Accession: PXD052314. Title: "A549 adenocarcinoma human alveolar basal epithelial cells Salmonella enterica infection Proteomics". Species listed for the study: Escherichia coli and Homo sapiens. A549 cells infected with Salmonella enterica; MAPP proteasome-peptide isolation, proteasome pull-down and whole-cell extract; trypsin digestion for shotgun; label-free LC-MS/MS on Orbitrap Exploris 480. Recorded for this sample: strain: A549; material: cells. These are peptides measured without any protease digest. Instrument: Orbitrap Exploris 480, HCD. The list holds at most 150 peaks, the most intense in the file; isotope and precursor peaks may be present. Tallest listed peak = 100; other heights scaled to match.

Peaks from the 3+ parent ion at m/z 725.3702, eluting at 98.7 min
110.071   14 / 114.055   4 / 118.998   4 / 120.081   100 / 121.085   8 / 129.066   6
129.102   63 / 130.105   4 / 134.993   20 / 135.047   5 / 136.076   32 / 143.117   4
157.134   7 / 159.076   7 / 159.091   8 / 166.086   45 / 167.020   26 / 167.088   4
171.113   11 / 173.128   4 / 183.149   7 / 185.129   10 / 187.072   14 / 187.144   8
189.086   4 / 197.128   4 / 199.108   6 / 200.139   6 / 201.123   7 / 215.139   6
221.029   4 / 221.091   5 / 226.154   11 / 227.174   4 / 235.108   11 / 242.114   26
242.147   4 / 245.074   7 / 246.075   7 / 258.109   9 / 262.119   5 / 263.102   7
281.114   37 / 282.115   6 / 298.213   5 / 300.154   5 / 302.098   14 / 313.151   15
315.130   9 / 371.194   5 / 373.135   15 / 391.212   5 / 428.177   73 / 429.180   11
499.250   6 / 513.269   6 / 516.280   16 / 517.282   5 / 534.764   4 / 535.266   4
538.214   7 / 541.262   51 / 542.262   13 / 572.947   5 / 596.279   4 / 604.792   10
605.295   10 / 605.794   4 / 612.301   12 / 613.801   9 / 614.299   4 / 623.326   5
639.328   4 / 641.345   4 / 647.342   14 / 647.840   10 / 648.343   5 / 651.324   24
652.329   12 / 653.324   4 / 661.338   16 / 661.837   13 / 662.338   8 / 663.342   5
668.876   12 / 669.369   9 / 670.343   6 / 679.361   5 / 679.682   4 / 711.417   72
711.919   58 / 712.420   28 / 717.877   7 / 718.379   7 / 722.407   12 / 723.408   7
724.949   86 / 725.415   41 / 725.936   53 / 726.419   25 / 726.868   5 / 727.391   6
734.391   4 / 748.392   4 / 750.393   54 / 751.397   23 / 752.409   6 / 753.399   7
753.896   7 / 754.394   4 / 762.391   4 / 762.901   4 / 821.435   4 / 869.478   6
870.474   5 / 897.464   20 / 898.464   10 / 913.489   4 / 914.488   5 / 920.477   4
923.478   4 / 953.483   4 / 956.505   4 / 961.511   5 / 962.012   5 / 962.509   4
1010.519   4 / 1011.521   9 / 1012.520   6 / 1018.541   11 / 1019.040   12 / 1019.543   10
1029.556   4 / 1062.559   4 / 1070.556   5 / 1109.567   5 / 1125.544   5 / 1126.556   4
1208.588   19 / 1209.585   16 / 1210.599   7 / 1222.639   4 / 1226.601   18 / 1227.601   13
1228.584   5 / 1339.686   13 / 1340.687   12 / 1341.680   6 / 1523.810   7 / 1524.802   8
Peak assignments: 120.081 [imm F]; 750.393 [b6]; 166.086 [y1]; 281.114 [y2]; 136.076 [imm Y]; 651.324 [b5]; 751.397 [b6 13C]; 897.464 [b7]; 1208.588 [b11-H2O]; 1226.601 [b11]; 661.338 [b12-H2O++]; 1209.585 [b11-H2O 13C]; 373.135 [int AGED]; 302.098 [int GED]; 1227.601 [b11 13C]; 661.837 [b12-H2O++ 13C]; 1339.686 [b12]; 652.329 [b5 13C]; 1340.687 [b12 13C]; 898.464 [b7 13C]; 605.295 [b11-NH3++]; 604.792 [b11-H2O++]; 613.801 [b11++]; 1011.521 [b8]; 258.109 [int AGE]; 662.338 [b12-H2O++ 13C2]; 121.085 [imm F 13C]; 1524.802 [b14 13C]; 718.379 [b13-NH3++]; 753.399 [b14-H2O++]; 1523.810 [b14]; 538.214 [y5]; 263.102 [y2-H2O]; 717.877 [b13-H2O++]; 753.896 [b14-H2O++ 13C]; 670.343 [b12++]; 1012.520 [b8 13C]; 1341.680 [b12 13C2]; 282.115 [y2 13C]; 391.212 [b3]; 298.213 [int ILA]; 371.194 [int IAGE]; 1125.544 [b10]; 605.794 [b11-NH3++ 13C]; 1126.556 [b10 13C]; 614.299 [b11++ 13C]; 534.764 [b9++]; 754.394 [b14-H2O++ 13C2]; 535.266 [b9++ 13C]; 167.088 [y1 13C]; 762.391 [b14++]
Matches: {"RFSPYVFNGGTILAIAGEDF": "very high"}
Modifications: none | Formula: C102H148N24O29 | Mass error: +2.0 ppm | Cleavages seen: 13 of 19 | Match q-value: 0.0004